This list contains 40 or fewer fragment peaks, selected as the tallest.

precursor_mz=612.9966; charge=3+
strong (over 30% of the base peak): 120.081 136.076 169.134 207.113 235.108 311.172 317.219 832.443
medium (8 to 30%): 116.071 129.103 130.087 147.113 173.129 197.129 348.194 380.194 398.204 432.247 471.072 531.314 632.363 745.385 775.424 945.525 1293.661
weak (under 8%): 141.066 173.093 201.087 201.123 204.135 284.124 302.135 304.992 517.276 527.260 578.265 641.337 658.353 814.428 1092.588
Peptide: AYLPVNSFLGE[Methyl]TVDGIK
Conf.: good
Next best: nothing close
Formula: C85H133N19O26
Bonds covered: 13 of 16
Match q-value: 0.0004
Organism: Bacillus subtilis
Order taken from the database: A1-Y2, P4-V5, G15-I16
Identified fragments:
147.11: y1
317.22: y3
432.25: y4
531.31: y5
632.36: y6
775.42: y7
832.44: y8
945.53: y9
1092.59: y10
1293.66: y12
235.11: b2
348.19: b3
658.35: b6
745.39: b7
129.10: y1-H2O
130.09: y1-NH3
814.43: y8-H2O
641.34: b6-NH3
207.11: a2
169.13: int PV-CO
173.09: int GE[Methyl]-CO
173.13: int TV-CO
197.13: int PV
201.09: int GE[Methyl]
201.12: int TV
284.12: int GE[Methyl]T-H2O
302.14: int GE[Methyl]T
311.17: int PVN
398.20: int PVNS
120.08: F immonium
136.08: Y immonium

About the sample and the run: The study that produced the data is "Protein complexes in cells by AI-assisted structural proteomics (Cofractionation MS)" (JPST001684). In terms of species, the sample is from Bacillus subtilis subsp. subtilis str. 168. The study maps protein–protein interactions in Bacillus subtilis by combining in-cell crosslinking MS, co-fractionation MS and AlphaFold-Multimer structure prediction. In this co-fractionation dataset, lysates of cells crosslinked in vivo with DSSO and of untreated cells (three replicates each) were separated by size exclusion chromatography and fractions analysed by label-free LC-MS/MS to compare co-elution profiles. Sample details: strain: 168. The protein sample was treated with trypsin for digestion. Spectra were acquired on Q Exactive.